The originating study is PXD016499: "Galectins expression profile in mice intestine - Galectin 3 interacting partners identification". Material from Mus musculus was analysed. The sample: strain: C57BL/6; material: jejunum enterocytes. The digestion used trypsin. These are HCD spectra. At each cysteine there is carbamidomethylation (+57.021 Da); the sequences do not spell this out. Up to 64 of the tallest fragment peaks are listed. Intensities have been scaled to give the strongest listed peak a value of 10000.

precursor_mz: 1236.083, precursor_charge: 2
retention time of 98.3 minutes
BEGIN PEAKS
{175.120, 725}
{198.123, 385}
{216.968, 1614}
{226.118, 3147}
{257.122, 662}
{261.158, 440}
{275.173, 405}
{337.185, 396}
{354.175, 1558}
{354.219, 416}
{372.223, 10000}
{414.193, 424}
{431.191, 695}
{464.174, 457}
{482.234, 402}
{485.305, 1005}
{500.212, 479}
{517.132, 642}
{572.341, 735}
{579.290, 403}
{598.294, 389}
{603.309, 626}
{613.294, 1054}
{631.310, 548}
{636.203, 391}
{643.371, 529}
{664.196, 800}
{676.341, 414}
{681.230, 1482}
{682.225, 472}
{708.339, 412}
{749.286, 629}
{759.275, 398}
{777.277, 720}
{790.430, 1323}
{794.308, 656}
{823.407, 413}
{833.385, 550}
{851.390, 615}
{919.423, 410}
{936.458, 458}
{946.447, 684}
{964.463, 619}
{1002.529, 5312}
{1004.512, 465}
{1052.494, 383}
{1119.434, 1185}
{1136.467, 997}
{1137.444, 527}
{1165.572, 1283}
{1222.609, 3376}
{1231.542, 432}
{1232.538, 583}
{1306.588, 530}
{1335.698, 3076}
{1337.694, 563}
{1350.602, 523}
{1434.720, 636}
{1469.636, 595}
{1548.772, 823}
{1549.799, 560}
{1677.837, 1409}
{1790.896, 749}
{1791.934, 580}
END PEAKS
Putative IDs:
* GCDSNFIENVLGYPDFASIPQK - 0.99
Calculated mass: 2470.1475 Da
Matched intensity: 67%
Protein: SEC24 homolog B, COPII coat complex component (Sec24b, Q80ZX0)
Taxon: Mus musculus
Neutral mass: 2470.151 Da
Fragment ions:
275.173  y2
372.223  y3
485.305  y4
572.341  y5
643.371  y6
790.430  y7
1002.529  y9
1165.572  y10
1222.609  y11
1335.698  y12
1677.837  y15
681.230  b6
794.308  b7
1136.467  b10
1306.588  b12
1469.636  b13
517.132  b5-17
664.196  b6-17
777.277  b7-17
1119.434  b10-17
1231.542  b11-18
1232.538  b11-17
198.123  int(PQ-28)
226.118  int(PQ)
261.158  int(FI)
431.191  int(PDFA)
464.174  int(DSNF)
631.310  int(PDFASI)